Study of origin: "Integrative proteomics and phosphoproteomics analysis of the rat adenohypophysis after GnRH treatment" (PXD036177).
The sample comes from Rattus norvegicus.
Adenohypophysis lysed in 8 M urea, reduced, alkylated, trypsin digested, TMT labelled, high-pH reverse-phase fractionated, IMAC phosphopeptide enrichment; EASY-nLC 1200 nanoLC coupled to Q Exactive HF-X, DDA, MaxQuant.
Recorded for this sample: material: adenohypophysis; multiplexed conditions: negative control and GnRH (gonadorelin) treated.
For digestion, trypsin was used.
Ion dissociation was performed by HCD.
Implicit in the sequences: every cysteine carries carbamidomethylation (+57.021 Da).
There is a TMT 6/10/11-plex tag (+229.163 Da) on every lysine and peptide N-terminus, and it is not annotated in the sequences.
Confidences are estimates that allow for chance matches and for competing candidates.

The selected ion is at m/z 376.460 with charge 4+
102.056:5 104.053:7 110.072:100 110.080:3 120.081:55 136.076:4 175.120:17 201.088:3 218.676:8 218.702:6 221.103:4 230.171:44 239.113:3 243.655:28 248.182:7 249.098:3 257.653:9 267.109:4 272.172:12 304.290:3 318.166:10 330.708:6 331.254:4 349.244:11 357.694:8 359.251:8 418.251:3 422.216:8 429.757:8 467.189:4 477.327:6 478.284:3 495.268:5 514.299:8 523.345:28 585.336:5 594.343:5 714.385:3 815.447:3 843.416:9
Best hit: FHAEEHFK
Match confidence: confident
Modifications: only the fixed ones
Theoretical neutral mass: 1501.8083 Da
Bond coverage: 5 of 7
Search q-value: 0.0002
Precursor neutral mass: 1501.811 Da
Order taken from the database: F1-H2, F7-K8
Identified fragments:
ion	m/z
imm(H)	110.072
imm(F)	120.081
whole tag	230.171
y2+	523.345
a1+	349.244
b5+	843.416
b2++	257.653
y1-NH3+	359.251
b4++	357.694
b2+	514.299
b5++	422.216
y3++	330.708
y6++	495.268
b3+	585.336
imm(E)	102.056
EH internal	267.109
HAEE internal	467.189
b4+	714.385
EH-H2O internal	249.098
AE internal	201.088
EH-CO internal	239.113